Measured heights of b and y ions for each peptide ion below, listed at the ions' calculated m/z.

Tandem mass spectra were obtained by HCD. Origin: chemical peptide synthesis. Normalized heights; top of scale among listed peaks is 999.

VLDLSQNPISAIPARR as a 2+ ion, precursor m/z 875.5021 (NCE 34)
-----
mz 175.119 intens 270 [y1]
mz 213.160 intens 76 [b2]
mz 328.187 intens 321 [b3]
mz 441.271 intens 40 [b4]
mz 490.804 intens 138 [y9++]
mz 499.310 intens 148 [y4]
mz 528.303 intens 30 [b5]
mz 547.825 intens 71 [y10++]
mz 611.854 intens 29 [y11++]
mz 612.394 intens 22 [y5]
mz 655.370 intens 99 [y12++]
mz 656.361 intens 26 [b6]
mz 683.431 intens 36 [y6]
mz 711.912 intens 999 [y13++]
mz 769.426 intens 127 [y14++]
mz 825.968 intens 33 [y15++]
mz 980.600 intens 171 [y9]
mz 1067.573 intens 16 [b10]
mz 1094.643 intens 65 [y10]
mz 1222.702 intens 20 [y11]
mz 1309.734 intens 41 [y12]
mz 1575.885 intens 61 [b15]
-----

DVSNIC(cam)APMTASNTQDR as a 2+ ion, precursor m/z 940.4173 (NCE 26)
-----
mz 175.119 intens 23 [y1]
mz 215.103 intens 69 [b2]
mz 290.146 intens 21 [y2]
mz 302.135 intens 11 [b3]
mz 416.178 intens 140 [b4]
mz 418.204 intens 10 [y3]
mz 512.230 intens 58 [y9++]
mz 519.252 intens 40 [y4]
mz 529.262 intens 285 [b5]
mz 560.756 intens 22 [y10++]
mz 596.275 intens 7 [y11++]
mz 633.295 intens 29 [y5]
mz 676.290 intens 35 [y12++]
mz 689.292 intens 76 [b6]
mz 720.327 intens 153 [y6]
mz 732.832 intens 7 [y13++]
mz 760.329 intens 169 [b7]
mz 789.854 intens 22 [y14++]
mz 791.364 intens 108 [y7]
mz 833.370 intens 61 [y15++]
mz 857.382 intens 8 [b8]
mz 892.412 intens 115 [y8]
mz 988.423 intens 21 [b9]
mz 1023.452 intens 23 [y9]
mz 1089.470 intens 9 [b10]
mz 1120.505 intens 999 [y10]
mz 1160.507 intens 12 [b11]
mz 1191.542 intens 298 [y11]
mz 1351.573 intens 466 [y12]
mz 1464.657 intens 45 [y13]
-----

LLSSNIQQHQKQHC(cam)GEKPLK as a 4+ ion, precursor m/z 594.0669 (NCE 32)
-----
mz 147.113 intens 62 [y1]
mz 227.175 intens 161 [b2]
mz 357.250 intens 69 [y3]
mz 485.345 intens 20 [y4]
mz 548.782 intens 23 [y9++]
mz 612.830 intens 22 [y10++]
mz 658.343 intens 104 [y16+++]
mz 671.409 intens 25 [y6]
mz 676.859 intens 27 [y11++]
mz 687.353 intens 119 [y17+++]
mz 705.357 intens 31 [b18+++]
mz 716.364 intens 999 [y18+++]
mz 743.052 intens 30 [b19+++]
mz 745.388 intens 79 [y12++]
mz 754.059 intens 193 [y19+++]
mz 809.418 intens 69 [y13++]
mz 831.439 intens 53 [y7]
mz 873.447 intens 77 [y14++]
mz 929.989 intens 49 [y15++]
mz 968.498 intens 41 [y8]
mz 987.010 intens 37 [y16++]
-----

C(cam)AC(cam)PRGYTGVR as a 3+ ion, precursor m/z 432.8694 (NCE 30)
-----
mz 175.119 intens 192 [y1]
mz 216.632 intens 8 [y4++]
mz 232.075 intens 123 [b2]
mz 274.187 intens 9 [y2]
mz 331.209 intens 75 [y3]
mz 392.106 intens 39 [b3]
mz 404.725 intens 31 [y7++]
mz 432.257 intens 303 [y4]
mz 453.251 intens 759 [y8++]
mz 533.267 intens 999 [y9++]
mz 568.785 intens 899 [y10++]
mz 652.341 intens 92 [y6]
-----